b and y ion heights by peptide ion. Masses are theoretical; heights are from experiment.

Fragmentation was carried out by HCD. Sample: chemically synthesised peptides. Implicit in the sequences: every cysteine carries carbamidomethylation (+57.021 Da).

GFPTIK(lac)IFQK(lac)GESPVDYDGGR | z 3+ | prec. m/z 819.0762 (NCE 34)
<peaks>
- 175.119/38 y1
- 205.097/6 b2
- 289.162/63 y3
- 404.189/18 y4
- 439.704/17 y8²⁺
- 483.220/8 y9²⁺
- 567.252/62 y5
- 676.310/6 y12²⁺
- 682.279/59 y6
- 716.398/13 b6
- 781.348/26 y7
- 829.482/8 b7
- 878.400/100 y8
- 965.432/58 y9
- 1094.475/16 y10
- 1151.496/65 y11
- 1304.725/4 b10
- 1351.612/26 y12
- 1626.739/7 y14
</peaks>

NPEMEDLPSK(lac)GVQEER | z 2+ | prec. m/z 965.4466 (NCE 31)
<peaks>
- 175.119/31 y1
- 212.103/31 b2
- 304.162/7 y2
- 341.146/37 b3
- 433.204/6 y3
- 472.186/11 b4
- 551.280/7 y9²⁺
- 561.263/10 y4
- 607.822/4 y10²⁺
- 660.331/3 y5
- 665.336/1 y11²⁺
- 716.256/22 b6
- 717.353/22 y6
- 829.340/5 b7
- 878.391/1 b15²⁺
- 908.425/1 y15²⁺
- 917.469/6 y7
- 1004.501/5 y8
- 1101.553/100 y9
- 1214.638/23 y10
- 1329.664/8 y11
- 1369.630/1 b12
- 1458.707/19 y12
- 1589.748/10 y13
- 1718.790/3 y14
- 1755.774/2 b15
</peaks>

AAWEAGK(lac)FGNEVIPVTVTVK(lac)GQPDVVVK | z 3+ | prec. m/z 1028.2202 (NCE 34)
<peaks>
- 147.113/58 y1
- 173.128/68 y3²⁺
- 246.181/39 y2
- 329.161/12 b3
- 345.250/38 y3
- 444.318/16 y4
- 458.203/12 b4
- 586.262/11 b6
- 656.398/100 y6
- 786.378/38 b7
- 841.478/96 y8
- 933.446/13 b8
- 1041.594/52 y9
- 1140.662/18 y10
- 1233.553/24 b11
- 1241.710/34 y11
- 1332.622/20 b12
- 1445.706/10 b13
- 1637.947/18 y15
</peaks>

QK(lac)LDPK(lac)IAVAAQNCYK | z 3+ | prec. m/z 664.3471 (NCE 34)
<peaks>
- 147.113/23 y1
- 310.176/9 y2
- 329.182/21 b2
- 427.735/45 b6²⁺
- 442.266/23 b3
- 484.277/28 b7²⁺
- 519.795/18 b8²⁺
- 557.293/52 b4
- 654.346/15 b5
- 854.462/100 b6
- 967.546/12 b7
- 1038.583/18 b8
</peaks>

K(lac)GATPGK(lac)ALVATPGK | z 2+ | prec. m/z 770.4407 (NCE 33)
<peaks>
- 147.113/35 y1
- 204.134/13 y2
- 258.145/50 b2
- 301.187/87 y3
- 329.182/100 b3
- 402.235/29 y4
- 430.230/24 b4
- 473.272/16 y5
- 555.830/22 y11²⁺
- 572.340/8 y6
- 685.424/9 y7
- 756.461/10 y8
- 855.457/7 b8
- 1110.652/80 y11
- 1211.699/14 y12
</peaks>

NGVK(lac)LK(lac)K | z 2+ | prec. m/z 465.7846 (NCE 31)
<peaks>
- 147.113/31 y1
- 172.072/1 b2
- 271.140/28 b3
- 330.718/4 y4²⁺
- 347.229/39 y2
- 460.313/61 y3
- 471.256/16 b4
- 584.340/6 b5
- 660.429/100 y4
- 784.456/1 b6
</peaks>

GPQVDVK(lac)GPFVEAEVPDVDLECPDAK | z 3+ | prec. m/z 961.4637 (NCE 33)
<peaks>
- 147.113/94 y1
- 155.081/18 b2
- 218.150/40 y2
- 283.140/30 b3
- 333.177/28 y3
- 382.208/51 b4
- 430.230/100 y4
- 497.235/34 b5
- 596.304/62 b6
- 796.420/70 b7
- 853.441/45 b8
- 1046.482/23 y9
- 1097.563/53 b10
- 1196.631/36 b11
</peaks>

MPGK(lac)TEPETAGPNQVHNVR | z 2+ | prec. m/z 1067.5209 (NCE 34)
<peaks>
- 175.119/21 y1
- 286.122/7 b3
- 388.230/12 y3
- 486.238/12 b4
- 525.289/20 y4
- 624.358/9 y5
- 709.860/8 y13²⁺
- 716.328/10 b6
- 963.512/22 y8
- 1002.001/10 y18²⁺
- 1020.533/32 y9
- 1091.570/20 y10
- 1192.618/22 y11
- 1321.661/9 y12
- 1418.714/100 y13
- 1547.756/16 y14
- 1648.804/24 y15
</peaks>

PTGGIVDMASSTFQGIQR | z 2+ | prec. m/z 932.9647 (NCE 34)
<peaks>
- 175.119/18 y1
- 199.108/22 b2
- 256.129/11 b3
- 303.178/9 y2
- 313.151/77 b4
- 416.262/3 y3
- 426.235/49 b5
- 473.283/20 y4
- 525.303/17 b6
- 601.342/10 y5
- 640.330/19 b7
- 748.410/10 y6
- 771.371/3 b8
- 842.408/1 b9
- 849.458/14 y7
- 929.440/1 b10
- 936.490/28 y8
- 1023.522/71 y9
- 1094.559/70 y10
- 1225.599/68 y11
- 1340.626/100 y12
- 1439.695/80 y13
- 1449.668/3 b15
- 1552.779/7 y14
- 1609.800/7 y15
- 1666.822/20 y16
- 1767.869/7 y17
</peaks>

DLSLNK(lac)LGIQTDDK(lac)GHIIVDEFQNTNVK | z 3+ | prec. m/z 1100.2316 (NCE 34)
<peaks>
- 147.113/23 y1
- 229.118/69 b2
- 246.181/10 y2
- 316.150/69 b3
- 360.224/22 y3
- 429.234/12 b4
- 461.272/24 y4
- 543.277/32 b5
- 575.315/39 y5
- 703.373/17 y6
- 743.393/56 b6
- 850.442/22 y7
- 964.989/10 y16²⁺
- 979.484/36 y8
- 1022.503/21 y17²⁺
- 1073.027/29 y18²⁺
- 1094.511/58 y9
- 1137.056/15 y19²⁺
- 1193.580/76 y10
- 1193.598/76 y20²⁺
- 1222.109/94 y21²⁺
- 1278.651/56 y22²⁺
- 1306.664/100 y11
- 1378.709/18 y23²⁺
- 1419.748/37 y12
- 1556.807/21 y13
- 1613.828/25 y14
</peaks>

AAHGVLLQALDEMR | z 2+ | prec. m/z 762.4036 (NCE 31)
<peaks>
- 143.081/2 b2
- 175.119/40 y1
- 280.140/72 b3
- 306.159/20 y2
- 337.162/67 b4
- 435.202/37 y3
- 436.230/51 b5
- 549.314/29 b6
- 550.229/4 y4
- 594.326/1 y10²⁺
- 622.837/1 y11²⁺
- 662.398/21 b7
- 663.313/11 y5
- 691.366/56 y12²⁺
- 726.885/4 y13²⁺
- 734.350/29 y6
- 790.457/5 b8
- 861.494/1 b9
- 862.409/42 y7
- 975.493/51 y8
- 1088.577/81 y9
- 1089.605/32 b11
- 1187.645/25 y10
- 1218.648/3 b12
- 1244.667/100 y11
- 1381.726/1 y12
</peaks>

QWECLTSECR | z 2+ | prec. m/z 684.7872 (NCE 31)
<peaks>
- 175.119/83 y1
- 335.150/27 y2
- 444.188/28 b3
- 463.197/8 y7²⁺
- 464.192/11 y3
- 527.718/6 y8²⁺
- 551.224/50 y4
- 652.272/100 y5
- 717.302/2 b5
- 765.356/33 y6
- 925.387/51 y7
- 1054.429/59 y8
- 1240.509/1 y9
</peaks>